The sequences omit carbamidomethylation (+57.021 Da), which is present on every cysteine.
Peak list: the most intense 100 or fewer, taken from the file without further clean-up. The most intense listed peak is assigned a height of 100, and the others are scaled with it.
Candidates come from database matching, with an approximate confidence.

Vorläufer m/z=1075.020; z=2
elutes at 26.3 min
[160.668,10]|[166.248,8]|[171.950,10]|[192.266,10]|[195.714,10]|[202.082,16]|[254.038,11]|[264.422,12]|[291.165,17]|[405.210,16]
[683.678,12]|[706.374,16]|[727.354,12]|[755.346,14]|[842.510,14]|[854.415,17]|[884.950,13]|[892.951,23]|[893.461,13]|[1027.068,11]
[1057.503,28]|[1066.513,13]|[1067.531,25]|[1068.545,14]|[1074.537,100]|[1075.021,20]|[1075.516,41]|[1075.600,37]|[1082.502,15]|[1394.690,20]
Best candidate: SNYPHGVVNNPTYTSLNGSK
Estimated confidence: 90%
Modifications: none
Chemical formula: C93H141N27O32
Monoisotopic mass: 2148.0236 Da
From protein: Endonuclease I (Fjoh_4721, A5FAP8)
Taxon: Flavobacterium johnsoniae
Measured neutral mass: 2148.025 Da
Peaks accounted for: 291.165 -> y3 | 405.210 -> y4 | 706.374 -> y7 | 1067.531 -> y10 | 1394.690 -> y13 | 892.951 -> y17^2+ | 202.082 -> b2 | 755.346 -> b7 | 854.415 -> b8 | 1082.502 -> b10 | 727.354 -> a7 | 1066.513 -> precursor-NH3^2+ | 1075.021 -> precursor^2+ | 1075.516 -> precursor^2+ 13C

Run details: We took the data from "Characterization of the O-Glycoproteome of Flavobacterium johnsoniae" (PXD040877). This one is from Flavobacterium johnsoniae UW101. Sample conditions: strain: UW101; extract: SDS-PAGE gel bands, trypsin digest. Peptides were produced with trypsin as the protease. The instrument used was Orbitrap Fusion Lumos.